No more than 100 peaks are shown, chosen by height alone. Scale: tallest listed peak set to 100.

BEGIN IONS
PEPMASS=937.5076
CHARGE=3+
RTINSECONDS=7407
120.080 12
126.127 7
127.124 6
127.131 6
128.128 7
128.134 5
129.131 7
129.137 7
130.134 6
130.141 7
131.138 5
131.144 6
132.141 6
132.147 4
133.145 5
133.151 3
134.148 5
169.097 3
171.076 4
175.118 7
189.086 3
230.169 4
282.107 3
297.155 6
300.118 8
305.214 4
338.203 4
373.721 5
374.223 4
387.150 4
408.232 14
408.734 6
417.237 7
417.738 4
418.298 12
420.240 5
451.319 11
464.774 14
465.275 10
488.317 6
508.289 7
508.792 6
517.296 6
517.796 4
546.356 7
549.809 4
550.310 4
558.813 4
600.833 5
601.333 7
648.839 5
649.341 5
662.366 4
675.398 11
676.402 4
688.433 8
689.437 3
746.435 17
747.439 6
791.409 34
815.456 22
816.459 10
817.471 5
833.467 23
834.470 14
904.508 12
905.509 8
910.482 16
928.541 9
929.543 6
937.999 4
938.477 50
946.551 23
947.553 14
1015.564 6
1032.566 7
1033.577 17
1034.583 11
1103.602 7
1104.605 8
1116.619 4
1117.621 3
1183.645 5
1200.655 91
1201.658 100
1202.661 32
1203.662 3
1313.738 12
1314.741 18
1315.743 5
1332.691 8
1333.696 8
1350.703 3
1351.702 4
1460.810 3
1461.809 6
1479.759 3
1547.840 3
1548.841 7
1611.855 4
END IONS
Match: [+304.2071]-IQEASLSTESFLPAQSESISLIR (prob. 99%)
Mods: a TMTpro tag on the N-terminus; Theoretical neutral mass: 2809.5034 Da; Mass error: -0.9 ppm; Share of listed intensity explained: 72%; Bonds covered: 17 of 22; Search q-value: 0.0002; Protein: Centriolar coiled-coil protein of 110 kDa (CCP110, O43303); Order not fixed by the main ion series: T8-E9, S16-E17, S18-I19, S20-I22
Explained peaks: 175.118 is y1+ +R | 488.317 is y4+ +SLI | 688.433 is y6+ +SI | 904.508 is y8+ +SE | 1032.566 is y9+ +Q | 1103.602 is y10+ +A | 1200.655 is y11+ +P | 600.833 is y11++ | 1313.738 is y12+ +L | 1460.810 is y13+ +F | 1547.840 is y14+ +S | 418.298 is b1+ +[+304.2071]-I | 546.356 is b2+ +Q | 675.398 is b3+ +E | 746.435 is b4+ +A | 833.467 is b5+ +S | 946.551 is b6+ +L | 1033.577 is b7+ +S | 1350.703 is b10+ +TES | 815.456 is b5-H2O+ | 928.541 is b6-H2O+ | 1015.564 is b7-H2O+ | 1116.619 is b8-H2O+ | 1332.691 is b10-H2O+ | 1479.759 is b11-H2O+ | 169.097 is internal PA | 171.076 is internal ST-H2O | 189.086 is internal ST | 297.155 is internal PAQ | 120.080 is imm F | 305.214 is whole tag | 126.127 is tag reporter | 127.124 is tag reporter | 127.131 is tag reporter | 128.128 is tag reporter | 128.134 is tag reporter | 129.131 is tag reporter | 129.137 is tag reporter | 130.134 is tag reporter | 130.141 is tag reporter | 131.138 is tag reporter | 131.144 is tag reporter | 132.141 is tag reporter | 132.147 is tag reporter | 133.145 is tag reporter | 133.151 is tag reporter | 134.148 is tag reporter | 601.333 is y11++ isotope | 676.402 is b3+ isotope | 689.437 is y6+ isotope | 747.439 is b4+ isotope | 816.459 is b5-H2O+ isotope | 834.470 is b5+ isotope | 905.509 is y8+ isotope | 929.543 is b6-H2O+ isotope | 947.553 is b6+ isotope | 1034.583 is b7+ isotope | 1104.605 is y10+ isotope | 1117.621 is b8-H2O+ isotope | 1201.658 is y11+ isotope | 1202.661 is y11+ 2nd isotope | 1203.662 is y11+ 3rd isotope | 1314.741 is y12+ isotope | 1315.743 is y12+ 2nd isotope | 1333.696 is b10-H2O+ isotope | 1351.702 is b10+ isotope | 1461.809 is y13+ isotope

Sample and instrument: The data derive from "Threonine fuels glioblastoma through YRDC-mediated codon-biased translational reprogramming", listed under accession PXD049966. Taxonomy: Homo sapiens. The study asks how threonine and the tRNA t6A-modifying enzyme YRDC support elevated translation in glioblastoma stem cells. Proteomes of patient-derived glioblastoma stem cells grown in control or threonine-altered medium were compared using multiplexed TMTpro labelling. Recorded for this sample: strain: GSC456; material: glioblastoma stem cells; health: glioblastoma; fraction: 04. Proteolysis: trypsin. Peptides were fragmented with HCD and the spectra were recorded on Orbitrap Fusion Lumos.